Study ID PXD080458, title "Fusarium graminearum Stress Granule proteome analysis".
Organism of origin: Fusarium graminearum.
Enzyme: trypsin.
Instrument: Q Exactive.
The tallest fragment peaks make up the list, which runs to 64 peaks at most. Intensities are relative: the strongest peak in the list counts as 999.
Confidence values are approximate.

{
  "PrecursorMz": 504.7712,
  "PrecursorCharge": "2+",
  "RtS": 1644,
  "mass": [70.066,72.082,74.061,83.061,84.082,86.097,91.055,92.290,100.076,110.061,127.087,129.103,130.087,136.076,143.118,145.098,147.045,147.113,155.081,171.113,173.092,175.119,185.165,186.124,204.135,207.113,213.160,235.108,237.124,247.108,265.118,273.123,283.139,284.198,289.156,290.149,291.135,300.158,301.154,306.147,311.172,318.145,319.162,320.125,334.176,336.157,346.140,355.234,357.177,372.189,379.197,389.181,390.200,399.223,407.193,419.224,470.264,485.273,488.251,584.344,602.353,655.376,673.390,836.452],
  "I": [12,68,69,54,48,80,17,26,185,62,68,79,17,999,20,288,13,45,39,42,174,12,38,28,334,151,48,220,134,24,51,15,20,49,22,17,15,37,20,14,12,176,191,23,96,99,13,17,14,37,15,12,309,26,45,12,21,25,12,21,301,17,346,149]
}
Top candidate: ATYAVIADGK
Confidence: 0.99
Modified residues: none
Matched intensity: 89%
Bonds covered: 7 of 9
Organism: Gibberella zeae
Measured neutral mass: 1007.528 Da
Stretches of unproven order: A1-T2, V5-I6
Annotation: 72.082 [immonium V], 74.061 [immonium T], 84.082 [immonium K-NH3], 86.097 [immonium L/I], 129.103 [y1-H2O], 130.087 [y1-NH3], 136.076 [immonium Y], 143.118 [int(AV-CO)], 145.098 [a2], 147.113 [y1], 155.081 [b2-H2O], 171.113 [int(AV)], 173.092 [b2], 185.165 [int(VI-CO)], 186.124 [y2-H2O], 204.135 [y2], 207.113 [int(YA-CO)], 213.160 [int(VI)], 235.108 [int(YA)], 237.124 [int(TY-CO)], 247.108 [int(TY-H2O)], 265.118 [int(TY)], 284.198 [int(AVI)], 300.158 [int(IAD)], 301.154 [y3-H2O], 318.145 [b3-H2O], 319.162 [y3], 334.176 [int(YAV)], 336.157 [b3], 355.234 [int(AVIA)], 357.177 [int(IADG)], 372.189 [y4-H2O], 379.197 [a4], 389.181 [b4-H2O], 390.200 [y4], 399.223 [int(VIAD)], 407.193 [b4], 485.273 [y5-H2O], 488.251 [b5-H2O], 584.344 [y6-H2O], 602.353 [y6], 655.376 [y7-H2O], 673.390 [y7], 836.452 [y8]